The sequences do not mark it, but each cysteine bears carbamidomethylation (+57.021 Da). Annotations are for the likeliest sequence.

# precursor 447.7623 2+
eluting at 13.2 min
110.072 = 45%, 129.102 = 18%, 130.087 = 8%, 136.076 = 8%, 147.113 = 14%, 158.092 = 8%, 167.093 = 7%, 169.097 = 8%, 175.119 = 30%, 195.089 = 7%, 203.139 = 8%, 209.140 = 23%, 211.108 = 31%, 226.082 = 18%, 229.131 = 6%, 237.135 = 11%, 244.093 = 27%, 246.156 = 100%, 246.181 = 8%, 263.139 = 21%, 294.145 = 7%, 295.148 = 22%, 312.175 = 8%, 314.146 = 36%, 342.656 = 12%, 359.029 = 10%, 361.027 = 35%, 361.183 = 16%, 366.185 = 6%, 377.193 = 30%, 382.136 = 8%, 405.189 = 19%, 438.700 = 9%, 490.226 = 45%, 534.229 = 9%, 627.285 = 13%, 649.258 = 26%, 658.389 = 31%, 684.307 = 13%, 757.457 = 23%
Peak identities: 110.072 (H immonium) | 158.092 (y_1-NH3+) | 175.119 (y_1+) | 209.140 (a_2+) | 237.135 (b_2+) | 658.389 (y_5+) | 757.457 (y_6+)
Candidate peptides:
  HVQEIIR (highly likely, 90%)
Molecular formula: C39H67N13O11
Precursor error: +2.0 ppm
Share of listed intensity explained: 22%
Bonds covered: 3 of 6
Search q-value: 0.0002

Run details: Sample species: Moorella thermoacetica ATCC 39073. Sample details: strain: ATCC 39073. The digest was prepared with trypsin. Run on Orbitrap Fusion Lumos, fragmented with HCD.